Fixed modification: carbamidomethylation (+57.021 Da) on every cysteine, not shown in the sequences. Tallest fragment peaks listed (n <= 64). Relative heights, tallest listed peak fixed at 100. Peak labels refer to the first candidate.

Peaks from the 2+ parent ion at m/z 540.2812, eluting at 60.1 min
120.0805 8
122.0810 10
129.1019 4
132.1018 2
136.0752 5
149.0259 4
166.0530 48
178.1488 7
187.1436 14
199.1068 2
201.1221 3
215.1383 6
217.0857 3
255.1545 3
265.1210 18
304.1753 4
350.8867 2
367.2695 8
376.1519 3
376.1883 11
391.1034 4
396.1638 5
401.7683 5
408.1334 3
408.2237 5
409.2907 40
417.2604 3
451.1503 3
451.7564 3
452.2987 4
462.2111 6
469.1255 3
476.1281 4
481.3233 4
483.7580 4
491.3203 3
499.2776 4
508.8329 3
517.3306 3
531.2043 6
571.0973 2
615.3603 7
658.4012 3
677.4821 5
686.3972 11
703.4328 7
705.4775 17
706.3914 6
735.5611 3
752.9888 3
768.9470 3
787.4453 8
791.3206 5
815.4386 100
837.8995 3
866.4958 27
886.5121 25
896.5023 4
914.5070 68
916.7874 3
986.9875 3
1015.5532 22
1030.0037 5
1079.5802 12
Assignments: 120.08 imm(F), 166.05 y1, 199.11 internal PT, 201.12 y2-64, 265.12 y2, 304.18 b2, 376.15 y3-18, 408.22 b7^2+, 417.26 b3, 615.36 b5, 658.40 a6, 686.40 b6, 787.45 a7, 815.44 b7, 886.51 a8, 896.50 b8-18, 914.51 b8
Proposed sequence: FRLPTAEVM[+15.9949]
Conf.: 99%
Chemical formula: C48H78N12O14S
Share of listed intensity explained: 51%
Bonds covered: 6 of 8
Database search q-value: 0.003
From protein: PDZ domain-containing protein GIPC1 (GIPC1, O14908)
Organism: Homo sapiens
Measured neutral mass: 1078.548 Da
Stretches of unproven order: F1-R2, P4-T5

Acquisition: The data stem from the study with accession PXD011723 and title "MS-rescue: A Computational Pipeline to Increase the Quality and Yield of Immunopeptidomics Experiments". The material is from Homo sapiens. Sample details: strain: Jurkat; material: cells; health: T-cell acute lymphoblastic leukemia; treatment: lysis with sodium deoxycholate; dose: 0.25% (w/v); extract: HLA class I immunoprecipitation (W6/32); fraction: pooled odd fractions. Which protease was used? None; the peptides were measured undigested. MS/MS acquired on Orbitrap Fusion Lumos.